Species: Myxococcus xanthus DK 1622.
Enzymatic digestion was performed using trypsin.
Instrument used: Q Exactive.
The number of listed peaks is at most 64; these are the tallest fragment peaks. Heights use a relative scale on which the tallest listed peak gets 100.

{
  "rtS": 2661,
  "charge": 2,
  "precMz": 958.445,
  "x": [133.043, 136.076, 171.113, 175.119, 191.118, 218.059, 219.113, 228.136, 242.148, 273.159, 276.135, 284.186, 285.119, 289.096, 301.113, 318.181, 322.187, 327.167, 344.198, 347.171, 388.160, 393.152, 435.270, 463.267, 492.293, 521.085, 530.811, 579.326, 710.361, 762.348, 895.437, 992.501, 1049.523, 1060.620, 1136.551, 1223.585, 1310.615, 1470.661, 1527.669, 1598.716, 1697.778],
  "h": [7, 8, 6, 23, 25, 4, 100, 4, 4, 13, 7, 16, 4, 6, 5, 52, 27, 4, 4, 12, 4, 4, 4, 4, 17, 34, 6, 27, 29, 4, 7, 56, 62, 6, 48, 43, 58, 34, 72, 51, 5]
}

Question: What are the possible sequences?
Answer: FAVAGC[+57.0215]SSSGPGQMSGIFR [99%]

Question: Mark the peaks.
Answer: 133.043 is immonium C(cam); 171.113 is AV internal; 175.119 is y1; 191.118 is a2; 218.059 is GC[+57.0215] internal; 219.113 is b2; 228.136 is VAG internal; 242.148 is AVA internal; 289.096 is AGC[+57.0215] internal; 318.181 is b3; 322.187 is y2; 435.270 is y3; 492.293 is y4; 579.326 is y5; 710.361 is y6; 895.437 is y8; 992.501 is y9; 1049.523 is y10; 1136.551 is y11; 1223.585 is y12; 1310.615 is y13; 1470.661 is y14; 1527.669 is y15; 1598.716 is y16; 1697.778 is y17